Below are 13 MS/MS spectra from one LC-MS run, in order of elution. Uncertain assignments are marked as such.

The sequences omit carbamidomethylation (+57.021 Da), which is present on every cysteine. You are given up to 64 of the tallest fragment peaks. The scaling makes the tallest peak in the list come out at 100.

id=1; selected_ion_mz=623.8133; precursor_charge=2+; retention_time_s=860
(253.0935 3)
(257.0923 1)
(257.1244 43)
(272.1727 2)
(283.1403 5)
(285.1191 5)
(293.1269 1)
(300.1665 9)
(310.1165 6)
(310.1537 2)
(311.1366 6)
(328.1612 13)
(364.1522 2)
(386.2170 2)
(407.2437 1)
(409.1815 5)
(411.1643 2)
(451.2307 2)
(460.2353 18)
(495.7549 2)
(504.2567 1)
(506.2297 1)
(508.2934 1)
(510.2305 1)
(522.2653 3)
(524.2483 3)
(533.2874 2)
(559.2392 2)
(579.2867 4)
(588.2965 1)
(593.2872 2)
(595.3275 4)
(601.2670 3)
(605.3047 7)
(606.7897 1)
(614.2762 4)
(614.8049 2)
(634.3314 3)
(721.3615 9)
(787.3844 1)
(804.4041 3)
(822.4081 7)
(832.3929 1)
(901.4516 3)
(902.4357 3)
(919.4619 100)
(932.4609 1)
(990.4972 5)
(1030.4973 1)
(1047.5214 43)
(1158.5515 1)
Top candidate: AQGAPTSTFNRP
Certainty: firm, 99%
Alternatives: nothing close
Chemical formula: C53H83N17O18; Calculated monoisotopic mass: 1245.6102 Da; Matched intensity: 81%; Species: Myxococcus xanthus
Peak assignments: 272.1727 is y2 | 386.2170 is y3 | 533.2874 is y4 | 634.3314 is y5 | 721.3615 is y6 | 822.4081 is y7 | 919.4619 is y8 | 460.2353 is y8²⁺ | 990.4972 is y9 | 495.7549 is y9²⁺ | 1047.5214 is y10 | 588.2965 is y11²⁺ | 257.1244 is b3 | 328.1612 is b4 | 804.4041 is y7-H2O | 901.4516 is y8-H2O | 902.4357 is y8-NH3 | 451.2307 is y8-H2O²⁺ | 1030.4973 is y10-NH3 | 1158.5515 is y11-NH3 | 579.2867 is y11-H2O²⁺ | 310.1537 is b4-H2O | 311.1366 is b4-NH3 | 300.1665 is a4 | 614.8049 is p-H2O²⁺

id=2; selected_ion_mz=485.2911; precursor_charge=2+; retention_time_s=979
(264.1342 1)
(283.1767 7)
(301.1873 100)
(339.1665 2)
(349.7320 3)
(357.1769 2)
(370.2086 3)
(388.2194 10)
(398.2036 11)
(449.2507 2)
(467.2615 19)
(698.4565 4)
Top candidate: GDVPGVGIKK
Certainty: tentative, 55%
Alternatives: nothing close
Peak assignments: 698.4565 is y7 | 349.7320 is y7²⁺

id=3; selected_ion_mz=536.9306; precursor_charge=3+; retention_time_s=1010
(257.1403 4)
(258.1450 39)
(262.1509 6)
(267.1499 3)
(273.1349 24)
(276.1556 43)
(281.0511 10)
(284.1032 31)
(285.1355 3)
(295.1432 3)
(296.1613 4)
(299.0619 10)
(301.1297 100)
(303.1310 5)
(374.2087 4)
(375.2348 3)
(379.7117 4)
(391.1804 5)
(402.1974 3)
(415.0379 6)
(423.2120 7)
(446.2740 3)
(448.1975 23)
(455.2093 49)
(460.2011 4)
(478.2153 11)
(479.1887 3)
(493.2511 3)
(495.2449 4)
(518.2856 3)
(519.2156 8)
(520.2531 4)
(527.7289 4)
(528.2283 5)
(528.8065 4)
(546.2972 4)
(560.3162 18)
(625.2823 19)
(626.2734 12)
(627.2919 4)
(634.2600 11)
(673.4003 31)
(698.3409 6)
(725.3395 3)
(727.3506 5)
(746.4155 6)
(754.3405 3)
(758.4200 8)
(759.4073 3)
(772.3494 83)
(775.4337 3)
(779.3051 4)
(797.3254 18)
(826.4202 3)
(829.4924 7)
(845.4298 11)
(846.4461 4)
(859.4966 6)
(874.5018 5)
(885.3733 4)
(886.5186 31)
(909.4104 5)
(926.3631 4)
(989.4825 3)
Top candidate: FSQSAVYVGHVGDSR
Certainty: tentative, 40%
Alternatives: nothing close
Peak assignments: 262.1509 is y2 | 727.3506 is y7 | 826.4202 is y8 | 989.4825 is y9 | 495.2449 is y9²⁺

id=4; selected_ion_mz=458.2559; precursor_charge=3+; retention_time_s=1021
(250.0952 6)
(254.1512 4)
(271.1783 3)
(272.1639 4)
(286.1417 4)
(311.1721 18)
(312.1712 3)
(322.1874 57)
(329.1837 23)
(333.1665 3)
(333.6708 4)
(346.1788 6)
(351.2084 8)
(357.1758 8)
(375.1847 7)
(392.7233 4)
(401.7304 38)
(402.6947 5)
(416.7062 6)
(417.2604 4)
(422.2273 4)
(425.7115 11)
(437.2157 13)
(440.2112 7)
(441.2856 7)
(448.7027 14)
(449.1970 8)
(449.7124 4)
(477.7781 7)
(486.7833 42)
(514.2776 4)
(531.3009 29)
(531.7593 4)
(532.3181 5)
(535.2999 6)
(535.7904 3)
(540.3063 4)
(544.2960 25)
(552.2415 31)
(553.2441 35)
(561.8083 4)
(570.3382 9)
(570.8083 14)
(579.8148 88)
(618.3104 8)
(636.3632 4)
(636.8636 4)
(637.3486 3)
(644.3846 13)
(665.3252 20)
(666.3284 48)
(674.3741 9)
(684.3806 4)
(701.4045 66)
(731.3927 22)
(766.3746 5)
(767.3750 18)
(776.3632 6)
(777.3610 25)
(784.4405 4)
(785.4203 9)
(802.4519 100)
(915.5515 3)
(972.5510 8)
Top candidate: TIADGLTGINNKR
Certainty: firm, 99%
Alternatives: nothing close
Chemical formula: C57H101N19O20; Calculated monoisotopic mass: 1371.7470 Da; Matched intensity: 54%; Species: Myxococcus xanthus
Peak assignments: 417.2604 is y3 | 531.3009 is y4 | 644.3846 is y5 | 701.4045 is y6 | 351.2084 is y6²⁺ | 802.4519 is y7 | 401.7304 is y7²⁺ | 972.5510 is y9 | 486.7833 is y9²⁺ | 544.2960 is y10²⁺ | 579.8148 is y11²⁺ | 636.3632 is y12²⁺ | 514.2776 is y4-NH3 | 684.3806 is y6-NH3 | 784.4405 is y7-H2O | 785.4203 is y7-NH3 | 392.7233 is y7-H2O²⁺ | 477.7781 is y9-H2O²⁺ | 535.7904 is y10-NH3²⁺ | 570.8083 is y11-H2O²⁺ | 440.2112 is b5-H2O | 286.1417 is int. DGL | 329.1837 is int. GLTG | 357.1758 is int. IADG | 636.8636 is y12²⁺ iso1

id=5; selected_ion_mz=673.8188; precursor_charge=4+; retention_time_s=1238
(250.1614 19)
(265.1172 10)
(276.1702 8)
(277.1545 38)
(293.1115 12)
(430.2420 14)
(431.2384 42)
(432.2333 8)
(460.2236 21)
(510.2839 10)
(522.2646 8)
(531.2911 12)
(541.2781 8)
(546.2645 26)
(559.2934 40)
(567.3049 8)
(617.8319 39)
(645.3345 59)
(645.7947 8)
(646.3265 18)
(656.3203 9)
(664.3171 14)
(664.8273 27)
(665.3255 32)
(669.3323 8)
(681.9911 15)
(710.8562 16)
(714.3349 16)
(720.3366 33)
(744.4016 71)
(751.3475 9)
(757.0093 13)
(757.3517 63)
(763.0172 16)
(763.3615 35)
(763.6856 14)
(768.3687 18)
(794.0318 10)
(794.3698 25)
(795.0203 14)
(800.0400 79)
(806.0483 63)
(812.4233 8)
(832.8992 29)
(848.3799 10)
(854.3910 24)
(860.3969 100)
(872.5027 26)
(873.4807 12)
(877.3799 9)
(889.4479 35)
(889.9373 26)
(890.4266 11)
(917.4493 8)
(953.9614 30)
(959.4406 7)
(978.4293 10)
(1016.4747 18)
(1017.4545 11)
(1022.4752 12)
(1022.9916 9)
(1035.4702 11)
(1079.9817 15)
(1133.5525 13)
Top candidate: IYEQN[+0.9840]HELEDADTNFKVVDAQGR
Certainty: fair, 75%
Alternatives: IYEQ[+0.9840]NHELEDADTNFKVVDAQGR [speculative, 10%]; IYEQNHELEDADTNFKVVDAQGR selected as M+1 [speculative, 10%]
Species: Myxococcus xanthus
Peak assignments, assuming the first: 431.2384 is y4 | 546.2645 is y5 | 645.3345 is y6 | 744.4016 is y7 | 872.5027 is y8 | 510.2839 is y9²⁺ | 567.3049 is y10²⁺ | 617.8319 is y11²⁺ | 710.8562 is y13²⁺ | 768.3687 is y14²⁺ | 832.8992 is y15²⁺ | 889.4479 is y16²⁺ | 953.9614 is y17²⁺ | 1022.4752 is y18²⁺ | 681.9911 is y18³⁺ | 720.3366 is y19³⁺ | 763.0172 is y20³⁺ | 806.0483 is y21³⁺ | 860.3969 is y22³⁺ | 277.1545 is b2 | 265.1172 is y5-NH3²⁺ | 276.1702 is int. FK | 293.1115 is int. YE

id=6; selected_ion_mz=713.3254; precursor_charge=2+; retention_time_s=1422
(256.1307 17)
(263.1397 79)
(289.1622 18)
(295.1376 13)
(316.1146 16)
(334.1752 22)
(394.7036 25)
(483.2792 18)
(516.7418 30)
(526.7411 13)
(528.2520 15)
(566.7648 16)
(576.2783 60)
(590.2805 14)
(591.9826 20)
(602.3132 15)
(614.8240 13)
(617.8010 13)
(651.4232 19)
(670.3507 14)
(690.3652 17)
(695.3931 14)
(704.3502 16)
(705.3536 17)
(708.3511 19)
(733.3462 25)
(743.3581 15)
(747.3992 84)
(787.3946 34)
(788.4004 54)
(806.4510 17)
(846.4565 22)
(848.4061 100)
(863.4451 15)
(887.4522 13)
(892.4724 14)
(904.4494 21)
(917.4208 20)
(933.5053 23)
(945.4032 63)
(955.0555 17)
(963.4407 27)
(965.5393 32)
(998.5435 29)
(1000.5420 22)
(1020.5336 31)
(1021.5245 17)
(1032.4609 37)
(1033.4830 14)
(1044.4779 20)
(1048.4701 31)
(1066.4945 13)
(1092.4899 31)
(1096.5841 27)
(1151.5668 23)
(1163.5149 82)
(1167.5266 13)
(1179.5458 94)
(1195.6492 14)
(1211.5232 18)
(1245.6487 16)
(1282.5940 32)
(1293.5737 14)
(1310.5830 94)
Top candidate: VYAEDPSRNFMP
Certainty: firm, 99%
Alternatives: nothing close
Chemical formula: C63H92N16O20S; Calculated monoisotopic mass: 1424.6395 Da; Matched intensity: 39%; Species: Myxococcus xanthus
Peak assignments: 848.4061 is y7 | 963.4407 is y8 | 1092.4899 is y9 | 1163.5149 is y10 | 263.1397 is b2 | 334.1752 is b3 | 1032.4609 is b9 | 516.7418 is b9²⁺ | 1179.5458 is b10 | 590.2805 is b10²⁺ | 1310.5830 is b11 | 733.3462 is y6-H2O | 1293.5737 is b11-NH3 | 1282.5940 is a11 | 316.1146 is int. AED

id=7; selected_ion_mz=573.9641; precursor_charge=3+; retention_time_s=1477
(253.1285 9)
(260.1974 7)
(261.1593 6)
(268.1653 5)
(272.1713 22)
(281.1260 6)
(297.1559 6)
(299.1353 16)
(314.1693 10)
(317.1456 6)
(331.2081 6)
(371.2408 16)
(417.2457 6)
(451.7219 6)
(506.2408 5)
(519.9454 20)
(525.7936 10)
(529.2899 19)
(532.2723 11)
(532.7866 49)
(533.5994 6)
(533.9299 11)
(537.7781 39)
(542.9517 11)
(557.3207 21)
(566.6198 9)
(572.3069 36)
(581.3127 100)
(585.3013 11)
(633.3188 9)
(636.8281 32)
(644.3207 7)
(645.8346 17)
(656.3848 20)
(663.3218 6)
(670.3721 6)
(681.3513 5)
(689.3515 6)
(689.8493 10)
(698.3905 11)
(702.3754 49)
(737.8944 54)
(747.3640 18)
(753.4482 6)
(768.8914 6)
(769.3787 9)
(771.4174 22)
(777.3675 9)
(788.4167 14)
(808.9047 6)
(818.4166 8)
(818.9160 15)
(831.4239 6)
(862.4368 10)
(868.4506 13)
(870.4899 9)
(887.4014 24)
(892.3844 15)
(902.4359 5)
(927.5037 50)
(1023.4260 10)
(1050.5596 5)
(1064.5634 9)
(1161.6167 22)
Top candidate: GSTAIEPHGVDVWVPR
Certainty: firm, 99%
Alternatives: nothing close
Chemical formula: C77H118N22O23; Calculated monoisotopic mass: 1718.8740 Da; Matched intensity: 57%; Species: Myxococcus xanthus
Peak assignments: 272.1713 is y2 | 371.2408 is y3 | 557.3207 is y4 | 656.3848 is y5 | 771.4174 is y6 | 870.4899 is y7 | 927.5037 is y8 | 1064.5634 is y9 | 532.7866 is y9²⁺ | 1161.6167 is y10 | 581.3127 is y10²⁺ | 645.8346 is y11²⁺ | 702.3754 is y12²⁺ | 737.8944 is y13²⁺ | 788.4167 is y14²⁺ | 317.1456 is b4 | 572.3069 is y10-H2O²⁺ | 636.8281 is y11-H2O²⁺ | 299.1353 is b4-H2O | 314.1693 is int. AIE

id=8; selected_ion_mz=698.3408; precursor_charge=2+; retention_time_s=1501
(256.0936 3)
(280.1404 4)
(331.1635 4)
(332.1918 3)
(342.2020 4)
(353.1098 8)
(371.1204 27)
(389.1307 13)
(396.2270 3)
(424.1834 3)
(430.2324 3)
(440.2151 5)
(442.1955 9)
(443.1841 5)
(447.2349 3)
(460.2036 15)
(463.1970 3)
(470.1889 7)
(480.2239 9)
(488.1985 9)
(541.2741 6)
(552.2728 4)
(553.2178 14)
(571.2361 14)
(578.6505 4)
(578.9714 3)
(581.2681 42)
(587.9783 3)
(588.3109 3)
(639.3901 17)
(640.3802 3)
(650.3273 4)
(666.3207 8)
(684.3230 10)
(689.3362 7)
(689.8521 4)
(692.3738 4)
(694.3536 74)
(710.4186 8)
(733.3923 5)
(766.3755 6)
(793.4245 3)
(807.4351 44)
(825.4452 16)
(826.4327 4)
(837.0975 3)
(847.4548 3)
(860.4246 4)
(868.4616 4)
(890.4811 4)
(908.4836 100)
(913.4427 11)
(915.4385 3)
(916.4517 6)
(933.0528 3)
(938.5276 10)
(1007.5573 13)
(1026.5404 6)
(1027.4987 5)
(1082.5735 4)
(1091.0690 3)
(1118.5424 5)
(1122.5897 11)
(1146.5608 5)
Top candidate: EGSDVTIITW[+31.9898]SR
Certainty: good, 85%
Alternatives: nothing close
Chemical formula: C59H94N16O23; Calculated monoisotopic mass: 1394.6678 Da; Matched intensity: 62%; Species: Myxococcus xanthus
Peak assignments: 480.2239 is y3 | 581.2681 is y4 | 694.3536 is y5 | 807.4351 is y6 | 908.4836 is y7 | 1007.5573 is y8 | 1122.5897 is y9 | 389.1307 is b4 | 488.1985 is b5 | 463.1970 is y3-NH3 | 890.4811 is y7-H2O | 256.0936 is b3-H2O | 371.1204 is b4-H2O | 470.1889 is b5-H2O | 571.2361 is b6-H2O | 684.3230 is b7-H2O | 460.2036 is a5 | 689.3362 is p-H2O²⁺

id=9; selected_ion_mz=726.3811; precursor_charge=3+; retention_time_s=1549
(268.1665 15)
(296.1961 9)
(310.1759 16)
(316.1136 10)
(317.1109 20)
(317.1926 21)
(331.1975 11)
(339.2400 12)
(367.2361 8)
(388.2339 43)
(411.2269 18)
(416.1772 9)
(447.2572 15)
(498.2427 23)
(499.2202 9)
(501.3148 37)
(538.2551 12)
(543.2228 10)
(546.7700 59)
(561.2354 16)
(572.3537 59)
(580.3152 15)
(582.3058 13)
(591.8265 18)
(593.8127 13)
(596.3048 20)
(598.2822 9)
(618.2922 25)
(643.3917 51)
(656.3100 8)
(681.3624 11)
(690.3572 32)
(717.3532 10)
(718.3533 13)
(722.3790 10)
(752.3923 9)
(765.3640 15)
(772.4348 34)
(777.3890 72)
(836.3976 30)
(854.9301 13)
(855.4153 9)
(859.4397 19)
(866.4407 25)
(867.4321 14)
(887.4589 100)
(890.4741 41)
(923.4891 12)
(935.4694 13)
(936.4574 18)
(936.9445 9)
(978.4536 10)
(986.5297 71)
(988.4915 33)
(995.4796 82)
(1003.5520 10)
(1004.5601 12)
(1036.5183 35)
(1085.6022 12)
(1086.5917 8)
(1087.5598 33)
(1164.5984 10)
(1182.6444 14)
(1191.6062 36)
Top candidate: LDTHLTANEPVVDEAALAAAR
Certainty: firm, 99%
Alternatives: nothing close
Chemical formula: C93H153N27O33; Calculated monoisotopic mass: 2176.1124 Da; Matched intensity: 55%; Species: Myxococcus xanthus
Peak assignments: 317.1926 is y3 | 388.2339 is y4 | 501.3148 is y5 | 572.3537 is y6 | 643.3917 is y7 | 772.4348 is y8 | 887.4589 is y9 | 986.5297 is y10 | 1085.6022 is y11 | 1182.6444 is y12 | 591.8265 is y12²⁺ | 580.3152 is b5 | 681.3624 is b6 | 752.3923 is b7 | 866.4407 is b8 | 995.4796 is b9 | 498.2427 is b9²⁺ | 546.7700 is b10²⁺ | 1191.6062 is b11 | 596.3048 is b11²⁺ | 978.4536 is b9-NH3 | 538.2551 is b10-NH3²⁺ | 296.1961 is int. PVV | 316.1136 is int. DEA | 411.2269 is int. PVVD | 416.1772 is int. TANE

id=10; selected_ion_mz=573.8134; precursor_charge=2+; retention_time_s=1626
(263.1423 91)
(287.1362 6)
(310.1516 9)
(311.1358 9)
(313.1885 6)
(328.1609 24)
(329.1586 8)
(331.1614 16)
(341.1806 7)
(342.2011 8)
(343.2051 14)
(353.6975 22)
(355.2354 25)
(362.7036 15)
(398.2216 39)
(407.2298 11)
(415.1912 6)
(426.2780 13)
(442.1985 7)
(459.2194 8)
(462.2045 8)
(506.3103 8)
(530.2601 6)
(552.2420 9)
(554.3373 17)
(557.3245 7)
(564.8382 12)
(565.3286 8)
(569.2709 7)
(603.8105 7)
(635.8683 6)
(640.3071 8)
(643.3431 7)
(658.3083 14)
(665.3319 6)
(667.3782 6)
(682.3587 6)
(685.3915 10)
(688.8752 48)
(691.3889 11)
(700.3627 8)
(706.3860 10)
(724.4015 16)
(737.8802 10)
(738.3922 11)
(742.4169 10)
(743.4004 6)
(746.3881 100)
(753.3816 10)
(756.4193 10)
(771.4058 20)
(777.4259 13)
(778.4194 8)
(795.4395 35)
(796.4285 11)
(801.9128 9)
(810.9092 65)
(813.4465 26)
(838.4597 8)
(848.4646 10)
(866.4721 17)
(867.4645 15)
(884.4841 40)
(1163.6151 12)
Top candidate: LIQAQSTAAML
Certainty: firm, 99%
Alternatives: nothing close
Chemical formula: C49H87N13O16S; Calculated monoisotopic mass: 1145.6114 Da; Matched intensity: 36%; Species: Myxococcus xanthus
Peak assignments: 263.1423 is y2 | 355.2354 is b3 | 426.2780 is b4 | 554.3373 is b5 | 742.4169 is b7 | 813.4465 is b8 | 884.4841 is b9 | 724.4015 is b7-H2O | 795.4395 is b8-H2O | 796.4285 is b8-NH3 | 866.4721 is b9-H2O | 867.4645 is b9-NH3 | 287.1362 is int. AQS | 313.1885 is int. IQA | 328.1609 is int. QAQ | 331.1614 is int. STAA

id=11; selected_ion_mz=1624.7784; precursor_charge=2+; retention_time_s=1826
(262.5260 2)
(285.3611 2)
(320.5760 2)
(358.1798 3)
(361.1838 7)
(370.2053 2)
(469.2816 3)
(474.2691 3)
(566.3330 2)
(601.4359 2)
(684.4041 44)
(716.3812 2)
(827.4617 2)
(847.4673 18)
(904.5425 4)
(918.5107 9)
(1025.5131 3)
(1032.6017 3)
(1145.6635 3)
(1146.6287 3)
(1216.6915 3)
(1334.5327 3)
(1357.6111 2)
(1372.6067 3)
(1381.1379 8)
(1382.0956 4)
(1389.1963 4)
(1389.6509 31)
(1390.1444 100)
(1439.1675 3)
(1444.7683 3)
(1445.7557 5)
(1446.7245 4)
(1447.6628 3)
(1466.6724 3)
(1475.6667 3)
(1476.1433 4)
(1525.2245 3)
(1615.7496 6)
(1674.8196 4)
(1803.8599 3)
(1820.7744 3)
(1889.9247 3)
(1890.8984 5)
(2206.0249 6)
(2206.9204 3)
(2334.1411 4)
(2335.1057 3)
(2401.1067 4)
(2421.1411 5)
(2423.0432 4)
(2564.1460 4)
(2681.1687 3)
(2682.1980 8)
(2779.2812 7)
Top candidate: VVVGNPPYSEGQESENDNNAN[+0.9840]LAYPLLDAR selected as M+2
Certainty: speculative, 35%
Alternatives: VVVGNPPYSEGQESENDNN[+0.9840]ANLAYPLLDAR selected as M+2 [speculative, 20%]; VVVGNPPYSEGQESENDN[+0.9840]NANLAYPLLDAR selected as M+2 [speculative, 15%]; VVVGNPPYSEGQESEN[+0.9840]DNNANLAYPLLDAR selected as M+2 [speculative, 15%]
Species: Myxococcus xanthus
Peak assignments, assuming the first: 361.1838 is y3 | 474.2691 is y4 | 684.4041 is y6 | 847.4673 is y7 | 918.5107 is y8 | 1146.6287 is y10 | 1445.7557 is y13 | 1674.8196 is y15 | 1803.8599 is y16 | 1890.8984 is y17 | 2421.1411 is y22 | 2681.1687 is y24 | 1389.6509 is y25²⁺ | 469.2816 is b5 | 566.3330 is b6 | 1381.1379 is y25-NH3²⁺ | 1466.6724 is y27-NH3²⁺ | 1025.5131 is b10-NH3 | 358.1798 is int. PPY | 1390.1444 is y25²⁺ iso1

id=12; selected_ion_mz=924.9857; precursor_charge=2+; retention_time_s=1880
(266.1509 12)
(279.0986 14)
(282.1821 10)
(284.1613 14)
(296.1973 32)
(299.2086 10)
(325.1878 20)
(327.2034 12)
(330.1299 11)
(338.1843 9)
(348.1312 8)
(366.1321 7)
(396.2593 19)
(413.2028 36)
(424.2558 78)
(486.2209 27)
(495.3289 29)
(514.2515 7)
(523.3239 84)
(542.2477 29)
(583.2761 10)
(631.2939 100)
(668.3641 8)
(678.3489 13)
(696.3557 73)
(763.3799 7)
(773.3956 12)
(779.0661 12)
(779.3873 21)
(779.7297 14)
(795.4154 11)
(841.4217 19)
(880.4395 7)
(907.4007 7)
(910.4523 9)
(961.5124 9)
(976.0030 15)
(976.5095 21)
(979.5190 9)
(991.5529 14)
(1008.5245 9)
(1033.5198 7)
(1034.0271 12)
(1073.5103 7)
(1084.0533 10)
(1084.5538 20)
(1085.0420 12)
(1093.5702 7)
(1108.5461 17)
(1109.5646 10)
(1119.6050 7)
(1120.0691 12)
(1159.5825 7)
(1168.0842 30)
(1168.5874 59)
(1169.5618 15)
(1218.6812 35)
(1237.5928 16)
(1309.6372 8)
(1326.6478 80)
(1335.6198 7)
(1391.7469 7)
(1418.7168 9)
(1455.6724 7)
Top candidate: AGVPVVPGTTEPIPSVEEA
Certainty: fair, 65%
Alternatives: nothing close
Peak assignments: 631.2939 is y6 | 841.4217 is y8 | 1326.6478 is y13 | 325.1878 is b4 | 424.2558 is b5 | 523.3239 is b6 | 1008.5245 is b11 | 1218.6812 is b13 | 330.1299 is y3-H2O | 396.2593 is a5 | 495.3289 is a6 | 266.1509 is int. PSV-H2O | 284.1613 is int. PSV | 296.1973 is int. VPV | 413.2028 is int. PSVE | 486.2209 is int. PGTTE | 542.2477 is int. PSVEE | 583.2761 is int. PGTTEP

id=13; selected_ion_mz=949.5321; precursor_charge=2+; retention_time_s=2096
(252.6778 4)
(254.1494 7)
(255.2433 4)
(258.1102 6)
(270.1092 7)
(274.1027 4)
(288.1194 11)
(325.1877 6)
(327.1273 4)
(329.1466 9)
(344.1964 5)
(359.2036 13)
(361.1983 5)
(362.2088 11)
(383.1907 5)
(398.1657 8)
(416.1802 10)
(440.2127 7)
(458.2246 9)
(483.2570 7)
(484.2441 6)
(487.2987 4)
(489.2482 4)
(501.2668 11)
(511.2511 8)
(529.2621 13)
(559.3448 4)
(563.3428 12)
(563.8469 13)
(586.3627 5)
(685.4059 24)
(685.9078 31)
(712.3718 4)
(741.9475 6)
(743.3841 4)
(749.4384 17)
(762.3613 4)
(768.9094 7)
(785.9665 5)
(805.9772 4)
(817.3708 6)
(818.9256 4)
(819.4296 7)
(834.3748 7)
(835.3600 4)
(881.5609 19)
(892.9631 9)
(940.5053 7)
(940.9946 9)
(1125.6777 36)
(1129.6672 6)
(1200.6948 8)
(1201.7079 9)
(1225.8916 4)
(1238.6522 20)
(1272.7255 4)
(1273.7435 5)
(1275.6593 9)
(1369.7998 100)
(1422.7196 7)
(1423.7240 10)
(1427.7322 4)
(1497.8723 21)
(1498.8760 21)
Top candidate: AAADSLPFPFPVVVKPSR
Certainty: firm, 99%
Alternatives: nothing close
Chemical formula: C90H140N22O23; Calculated monoisotopic mass: 1897.0462 Da; Matched intensity: 51%; Species: Myxococcus xanthus
Peak assignments: 359.2036 is y3 | 487.2987 is y4 | 586.3627 is y5 | 881.5609 is y8 | 1125.6777 is y10 | 563.3428 is y10²⁺ | 1369.7998 is y12 | 685.4059 is y12²⁺ | 741.9475 is y13²⁺ | 329.1466 is b4 | 416.1802 is b5 | 529.2621 is b6 | 398.1657 is b5-H2O | 511.2511 is b6-H2O | 501.2668 is a6 | 258.1102 is int. AAD | 274.1027 is int. ADS | 344.1964 is int. FPV | 489.2482 is int. PFPF | 563.8469 is y10²⁺ iso1 | 685.9078 is y12²⁺ iso1

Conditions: The analysed material came from Myxococcus xanthus DK 1622. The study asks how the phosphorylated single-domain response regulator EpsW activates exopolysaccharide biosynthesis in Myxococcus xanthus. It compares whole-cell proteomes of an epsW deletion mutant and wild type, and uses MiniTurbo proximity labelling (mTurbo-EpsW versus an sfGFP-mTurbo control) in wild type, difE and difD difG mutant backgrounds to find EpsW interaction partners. Recorded for this sample: strain: DK1622 background; material: cells. For digestion, trypsin was used. Spectra were recorded on Orbitrap Exploris 480 using HCD fragmentation.